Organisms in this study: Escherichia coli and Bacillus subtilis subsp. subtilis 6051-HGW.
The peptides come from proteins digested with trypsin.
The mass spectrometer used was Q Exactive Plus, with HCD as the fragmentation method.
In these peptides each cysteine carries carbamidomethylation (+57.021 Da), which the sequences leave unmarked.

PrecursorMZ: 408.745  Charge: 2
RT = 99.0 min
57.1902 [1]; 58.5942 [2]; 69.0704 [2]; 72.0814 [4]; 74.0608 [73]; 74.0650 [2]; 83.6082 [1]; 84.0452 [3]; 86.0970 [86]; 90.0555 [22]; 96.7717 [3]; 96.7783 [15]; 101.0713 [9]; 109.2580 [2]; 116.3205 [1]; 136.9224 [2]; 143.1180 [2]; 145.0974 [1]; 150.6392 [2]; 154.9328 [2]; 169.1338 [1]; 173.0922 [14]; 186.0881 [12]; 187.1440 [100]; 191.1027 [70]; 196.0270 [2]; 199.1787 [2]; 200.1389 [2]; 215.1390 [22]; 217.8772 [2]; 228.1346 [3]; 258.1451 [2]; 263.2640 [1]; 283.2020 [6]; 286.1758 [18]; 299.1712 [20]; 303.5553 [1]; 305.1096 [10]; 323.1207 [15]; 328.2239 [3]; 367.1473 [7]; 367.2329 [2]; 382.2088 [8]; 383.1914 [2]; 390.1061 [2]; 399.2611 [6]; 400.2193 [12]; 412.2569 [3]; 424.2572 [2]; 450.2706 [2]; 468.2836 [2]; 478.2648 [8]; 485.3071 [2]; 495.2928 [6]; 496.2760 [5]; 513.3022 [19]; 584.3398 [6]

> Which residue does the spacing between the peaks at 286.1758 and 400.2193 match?
The gap equals 114.0435 and corresponds to asparagine (N), which has a residue mass of 114.0429.

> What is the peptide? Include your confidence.
#1 TIANLLTA, secure

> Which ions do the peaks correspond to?
| m/z | ion |
|---|---|
| 74.0608 | a1+ |
| 86.0970 | immonium L/I |
| 90.0555 | y1+ |
| 173.0922 | y2-H2O+ |
| 186.0881 | internal AN |
| 187.1440 | a2+ |
| 191.1027 | y2+ |
| 200.1389 | internal NL-CO |
| 215.1390 | b2+ |
| 228.1346 | internal NL |
| 286.1758 | b3+ |
| 299.1712 | internal IAN |
| 328.2239 | internal LLT |
| 382.2088 | b4-H2O+ |
| 383.1914 | b4-NH3+ |
| 399.2611 | y4-H2O+ |
| 400.2193 | b4+ |
| 412.2569 | internal IANL |
| 485.3071 | a5+ |
| 495.2928 | b5-H2O+ |
| 496.2760 | b5-NH3+ |
| 513.3022 | b5+ |
| 584.3398 | y6-H2O+ |